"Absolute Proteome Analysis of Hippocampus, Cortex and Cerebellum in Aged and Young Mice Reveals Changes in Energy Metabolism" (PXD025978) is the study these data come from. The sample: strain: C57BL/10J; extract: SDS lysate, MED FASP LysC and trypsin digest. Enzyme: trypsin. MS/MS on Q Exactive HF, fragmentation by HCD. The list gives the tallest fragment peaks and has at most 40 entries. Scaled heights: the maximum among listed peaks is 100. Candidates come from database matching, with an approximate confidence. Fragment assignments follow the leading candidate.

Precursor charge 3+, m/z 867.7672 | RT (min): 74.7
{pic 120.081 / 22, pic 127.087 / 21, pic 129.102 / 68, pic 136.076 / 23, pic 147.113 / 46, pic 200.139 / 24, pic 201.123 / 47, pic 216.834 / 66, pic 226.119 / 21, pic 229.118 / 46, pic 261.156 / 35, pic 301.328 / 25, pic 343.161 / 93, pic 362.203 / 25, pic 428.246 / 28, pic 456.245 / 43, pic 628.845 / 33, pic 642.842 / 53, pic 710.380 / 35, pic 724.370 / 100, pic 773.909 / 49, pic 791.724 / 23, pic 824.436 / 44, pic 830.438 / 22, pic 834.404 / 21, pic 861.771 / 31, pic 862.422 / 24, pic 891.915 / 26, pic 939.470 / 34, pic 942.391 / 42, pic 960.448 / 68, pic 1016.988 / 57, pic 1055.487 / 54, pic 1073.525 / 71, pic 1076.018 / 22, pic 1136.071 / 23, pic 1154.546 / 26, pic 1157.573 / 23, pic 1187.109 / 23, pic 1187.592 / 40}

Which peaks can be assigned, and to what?
120.081 [imm F]; 129.102 [y1-18]; 136.076 [imm Y]; 147.113 [y1]; 201.123 [a2]; 229.118 [b2]; 261.156 [y2]; 343.161 [b3]; 362.203 [y3]; 456.245 [b4]; 642.842 [b11^2+]; 724.370 [y7]; 773.909 [b13^2+]; 834.404 [y15^2+]; 861.771 [precursor-18^3+]; 891.915 [y16^2+]; 939.470 [b16^2+]; 942.391 [y9]; 960.448 [y17^2+]; 1016.988 [y18^2+]; 1055.487 [y10]; 1073.525 [y19^2+]; 1076.018 [b19-18^2+]; 1154.546 [y11]

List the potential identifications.
VENILLHDRGHYVLCDFGSATNK
Probability correct: 0.99